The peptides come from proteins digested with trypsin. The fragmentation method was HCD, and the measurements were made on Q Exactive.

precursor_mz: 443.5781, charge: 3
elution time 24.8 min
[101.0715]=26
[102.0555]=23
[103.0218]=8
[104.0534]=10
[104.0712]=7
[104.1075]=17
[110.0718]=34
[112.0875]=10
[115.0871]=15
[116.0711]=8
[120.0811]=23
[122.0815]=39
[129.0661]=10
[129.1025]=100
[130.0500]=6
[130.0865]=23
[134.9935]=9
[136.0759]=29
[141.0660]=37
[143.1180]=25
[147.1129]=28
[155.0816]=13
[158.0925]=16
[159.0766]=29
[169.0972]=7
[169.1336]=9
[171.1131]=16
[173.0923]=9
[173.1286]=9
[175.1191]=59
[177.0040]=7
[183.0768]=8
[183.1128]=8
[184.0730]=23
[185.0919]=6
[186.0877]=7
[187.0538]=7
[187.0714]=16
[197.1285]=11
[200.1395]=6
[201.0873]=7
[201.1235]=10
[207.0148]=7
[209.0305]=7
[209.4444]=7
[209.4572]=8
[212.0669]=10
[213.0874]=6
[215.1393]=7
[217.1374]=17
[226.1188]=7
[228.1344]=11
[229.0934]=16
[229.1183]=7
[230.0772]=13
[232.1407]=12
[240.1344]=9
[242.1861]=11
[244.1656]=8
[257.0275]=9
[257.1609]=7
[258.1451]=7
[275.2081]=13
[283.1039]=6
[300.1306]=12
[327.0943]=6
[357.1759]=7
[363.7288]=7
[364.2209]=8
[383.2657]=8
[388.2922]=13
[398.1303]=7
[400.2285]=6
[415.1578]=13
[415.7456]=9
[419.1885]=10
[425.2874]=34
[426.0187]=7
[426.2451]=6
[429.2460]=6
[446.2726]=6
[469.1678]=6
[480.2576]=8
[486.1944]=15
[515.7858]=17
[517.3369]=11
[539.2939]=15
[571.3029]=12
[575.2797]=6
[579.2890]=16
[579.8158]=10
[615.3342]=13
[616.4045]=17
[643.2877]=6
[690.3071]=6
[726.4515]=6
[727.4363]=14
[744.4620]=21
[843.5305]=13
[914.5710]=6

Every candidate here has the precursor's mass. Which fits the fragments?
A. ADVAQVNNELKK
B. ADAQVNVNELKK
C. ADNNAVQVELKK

Pick C, ADNNAVQVELKK.

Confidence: confident, 99%
Assigned peaks: 147.11 -> y1; 275.21 -> y2; 388.29 -> y3; 517.34 -> y4; 616.40 -> y5; 744.46 -> y6; 843.53 -> y7; 914.57 -> y8; 187.07 -> b2; 415.16 -> b4; 486.19 -> b5; 129.10 -> y1-H2O; 130.09 -> y1-NH3; 726.45 -> y6-H2O; 727.44 -> y6-NH3; 363.73 -> y6-H2O++; 364.22 -> y6-NH3++; 283.10 -> b3-H2O; 398.13 -> b4-NH3; 469.17 -> b5-NH3; 159.08 -> a2; 300.13 -> NNA internal; 357.18 -> QVE internal; 101.07 -> imm(Q); 102.06 -> imm(E)